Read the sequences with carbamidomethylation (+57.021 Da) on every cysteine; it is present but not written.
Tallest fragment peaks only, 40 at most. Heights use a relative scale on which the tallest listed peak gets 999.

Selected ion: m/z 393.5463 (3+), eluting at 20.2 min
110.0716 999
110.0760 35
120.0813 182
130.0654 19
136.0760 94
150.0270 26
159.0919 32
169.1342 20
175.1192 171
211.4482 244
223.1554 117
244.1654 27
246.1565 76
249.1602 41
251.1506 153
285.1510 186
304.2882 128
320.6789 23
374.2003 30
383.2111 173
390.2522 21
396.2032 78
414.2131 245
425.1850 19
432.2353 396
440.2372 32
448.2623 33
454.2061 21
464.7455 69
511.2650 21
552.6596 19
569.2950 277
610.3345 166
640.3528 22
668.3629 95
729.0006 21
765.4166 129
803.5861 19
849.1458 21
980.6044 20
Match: HLYPVHWAR, probability 99%
Modified residues: none | Molecular formula: C57H79N17O11 | Monoisotopic mass: 1177.6145 Da | Precursor mass error: +2.2 ppm | Explained intensity: 78% | Measured neutral mass: 1177.617 Da | Order not fixed by the main ion series: H1-L2
Ion assignments:
110.0716 999 H immonium
110.0760 35 ?
120.0813 182 ?
130.0654 19 ?
136.0760 94 Y immonium
150.0270 26 ?
159.0919 32 W immonium
169.1342 20 ?
175.1192 171 y1
211.4482 244 ?
223.1554 117 a2
244.1654 27 ?
246.1565 76 y2
249.1602 41 ?
251.1506 153 b2
285.1510 186 y4²⁺
304.2882 128 ?
320.6789 23 ?
374.2003 30 b6²⁺
383.2111 173 y6²⁺
390.2522 21 ?
396.2032 78 b3-H2O
414.2131 245 b3
425.1850 19 ?
432.2353 396 y3
440.2372 32 ?
448.2623 33 ?
454.2061 21 ?
464.7455 69 y7²⁺
511.2650 21 b4
552.6596 19 ?
569.2950 277 y4
610.3345 166 b5
640.3528 22 ?
668.3629 95 y5
729.0006 21 ?
765.4166 129 y6
803.5861 19 ?
849.1458 21 ?
980.6044 20 ?

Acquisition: The sample under study is from Homo sapiens. Sample details: strain: U2OS; material: cells; method: Q Exactive HF; fraction: F6. The proteins were cleaved with trypsin. Fragment ions were generated by HCD.